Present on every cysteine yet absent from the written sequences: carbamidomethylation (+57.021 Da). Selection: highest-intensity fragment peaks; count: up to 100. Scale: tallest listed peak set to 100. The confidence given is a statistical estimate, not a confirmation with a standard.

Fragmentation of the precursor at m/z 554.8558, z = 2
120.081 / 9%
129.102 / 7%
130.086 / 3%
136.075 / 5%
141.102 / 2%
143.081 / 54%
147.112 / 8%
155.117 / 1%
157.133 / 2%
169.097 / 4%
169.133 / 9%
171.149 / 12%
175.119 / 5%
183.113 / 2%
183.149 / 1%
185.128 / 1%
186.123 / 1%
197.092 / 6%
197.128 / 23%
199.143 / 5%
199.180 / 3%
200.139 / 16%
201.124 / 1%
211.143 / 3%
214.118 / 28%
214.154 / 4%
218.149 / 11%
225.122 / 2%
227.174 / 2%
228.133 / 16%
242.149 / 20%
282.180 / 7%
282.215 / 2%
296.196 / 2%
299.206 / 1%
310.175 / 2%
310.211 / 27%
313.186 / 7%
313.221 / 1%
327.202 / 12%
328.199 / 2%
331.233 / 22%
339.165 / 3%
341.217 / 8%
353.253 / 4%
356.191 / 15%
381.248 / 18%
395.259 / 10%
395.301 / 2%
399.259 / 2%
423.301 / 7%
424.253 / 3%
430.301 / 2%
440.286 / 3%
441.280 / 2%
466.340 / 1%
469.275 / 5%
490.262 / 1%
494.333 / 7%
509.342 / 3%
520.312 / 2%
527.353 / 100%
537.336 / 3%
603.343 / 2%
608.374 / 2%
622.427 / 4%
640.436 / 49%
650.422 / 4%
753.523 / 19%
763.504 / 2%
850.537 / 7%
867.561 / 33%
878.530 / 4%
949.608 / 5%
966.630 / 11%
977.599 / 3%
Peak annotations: 129.102 is y1-18, 130.086 is y1-17, 143.081 is b1, 147.112 is y1, 157.133 is internal IA-28, 169.133 is internal PV-28, 183.149 is internal IP-28, 185.128 is internal IA, 186.123 is internal VN-28, 197.128 is internal PV, 199.180 is internal II-28, 200.139 is y2-18, 201.124 is y2-17, 211.143 is internal IP, 214.118 is internal VN, 214.154 is a2, 218.149 is y2, 227.174 is internal II, 228.133 is internal NI, 242.149 is b2, 310.211 is internal IPV, 313.221 is y3-18, 327.202 is internal VNI, 328.199 is a3, 331.233 is y3, 339.165 is b3-17, 341.217 is internal NII, 356.191 is b3, 381.248 is internal PVIA, 430.301 is y4, 440.286 is internal VNII, 441.280 is a4, 469.275 is b4, 527.353 is y5, 640.436 is y6, 753.523 is y7, 850.537 is y8-17, 867.561 is y8, 949.608 is y9-17, 966.630 is y9
Interpretation: [Carbamyl]-VVNIIPVIAK [confident, 99%]
PTMs: carbamylation on the N-terminus
Molecular formula: C52H93N13O13
Calculated mass: 1107.7016 Da
Mass error: -4.1 ppm
From protein: Neuronal-specific septin-3 (SEPTIN3, Q9UH03)
Position in protein: 199-208
Taxon: Homo sapiens
Neutral mass: 1107.697 Da

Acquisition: Species sampled: Homo sapiens. The sample: run type: fraction series; strain: HEK293; material: cells; dose: 1 mg peptide; fraction: 04. The digestion used trypsin. Ions fragmented via HCD.